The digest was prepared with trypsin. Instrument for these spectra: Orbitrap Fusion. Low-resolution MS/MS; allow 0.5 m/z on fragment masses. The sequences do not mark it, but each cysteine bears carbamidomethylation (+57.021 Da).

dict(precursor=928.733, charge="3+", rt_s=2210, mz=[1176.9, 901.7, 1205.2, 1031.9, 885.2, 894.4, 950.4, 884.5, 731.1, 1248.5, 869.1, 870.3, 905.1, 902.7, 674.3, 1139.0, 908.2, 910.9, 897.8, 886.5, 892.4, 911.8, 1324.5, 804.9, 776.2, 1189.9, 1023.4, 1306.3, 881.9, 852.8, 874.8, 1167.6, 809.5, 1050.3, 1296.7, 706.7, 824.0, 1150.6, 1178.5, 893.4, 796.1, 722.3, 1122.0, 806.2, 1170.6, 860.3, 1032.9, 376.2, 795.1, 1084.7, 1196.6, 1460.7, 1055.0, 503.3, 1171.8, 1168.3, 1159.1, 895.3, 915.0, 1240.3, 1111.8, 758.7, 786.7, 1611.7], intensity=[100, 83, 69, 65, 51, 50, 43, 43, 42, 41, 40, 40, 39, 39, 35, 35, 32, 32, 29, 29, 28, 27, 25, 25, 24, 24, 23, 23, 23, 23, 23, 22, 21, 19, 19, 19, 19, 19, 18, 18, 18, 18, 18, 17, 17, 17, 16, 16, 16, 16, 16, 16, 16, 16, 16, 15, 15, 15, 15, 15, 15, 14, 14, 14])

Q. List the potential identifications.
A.
- NYDDPLRETENIFEYYCEGSNR, confident, 99%

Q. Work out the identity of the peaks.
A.
mz,ion
1176.9,b18²⁺
1205.2,b19²⁺
1031.9,b16²⁺
885.2,y7
950.4,b15²⁺
731.1,b12²⁺
1248.5,b20²⁺
869.1,b14²⁺
674.3,b11²⁺
1139.0,y18²⁺
1324.5,y10
776.2,y12²⁺
1167.6,b18-H2O²⁺
1296.7,b21-H2O²⁺
722.3,y6
376.2,y3
1460.7,b12
1111.8,b17²⁺

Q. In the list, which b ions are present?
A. b11, b12, b14, b15, b16, b17, b18, b19 and b20.

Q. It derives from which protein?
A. Cobalamin biosynthesis protein CobT VWA domain-containing protein (B2M23_06230, A0AAC9QT49), residues 440 to 461; it is shared, with other genes numbering 1.

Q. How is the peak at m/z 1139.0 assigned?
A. m/z 1139.0 is identified as y18²⁺, representing the last 18 residues (PLRETENIFEYYCEGSNR), charge 2+.

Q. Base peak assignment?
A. At m/z 1176.9 the ion is b18²⁺, which denotes the first 18 residues (NYDDPLRETENIFEYYCE), charge 2+.